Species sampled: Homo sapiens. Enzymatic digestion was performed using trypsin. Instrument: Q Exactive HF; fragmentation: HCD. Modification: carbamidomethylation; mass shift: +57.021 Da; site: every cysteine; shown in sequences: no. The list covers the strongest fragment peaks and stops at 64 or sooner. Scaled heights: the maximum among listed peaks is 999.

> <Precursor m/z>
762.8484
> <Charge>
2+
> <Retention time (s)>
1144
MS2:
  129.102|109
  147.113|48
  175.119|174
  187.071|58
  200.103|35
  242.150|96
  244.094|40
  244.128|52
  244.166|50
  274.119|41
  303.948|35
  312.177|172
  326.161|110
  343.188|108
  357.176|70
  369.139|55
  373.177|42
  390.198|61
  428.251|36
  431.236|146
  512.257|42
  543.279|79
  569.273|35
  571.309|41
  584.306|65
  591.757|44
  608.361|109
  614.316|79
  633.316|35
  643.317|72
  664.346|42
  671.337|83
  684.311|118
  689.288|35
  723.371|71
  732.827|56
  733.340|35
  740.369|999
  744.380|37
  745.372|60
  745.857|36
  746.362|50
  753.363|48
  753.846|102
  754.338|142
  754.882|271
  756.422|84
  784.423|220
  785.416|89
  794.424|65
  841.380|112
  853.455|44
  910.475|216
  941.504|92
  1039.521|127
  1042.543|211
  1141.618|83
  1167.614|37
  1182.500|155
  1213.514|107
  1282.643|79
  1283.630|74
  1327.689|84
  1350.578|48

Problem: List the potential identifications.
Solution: WRPEDAEEAEHR, probability 0.99

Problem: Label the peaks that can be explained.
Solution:
  175.119 y(1)+
  312.177 y(2)+
  326.161 b(2)-NH3+
  343.188 b(2)+
  512.257 y(4)+
  591.757 y(10)++
  684.311 b(5)+
  753.846 prec-H2O++
  754.338 prec-NH3++
  841.380 y(7)+
  1182.500 y(10)+
  1213.514 b(10)+
  1350.578 b(11)+

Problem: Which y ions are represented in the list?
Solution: y1, y2, y4, y7 and y10.

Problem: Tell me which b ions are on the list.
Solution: b2, b5, b10 and b11.

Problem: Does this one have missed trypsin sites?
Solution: Count: 0.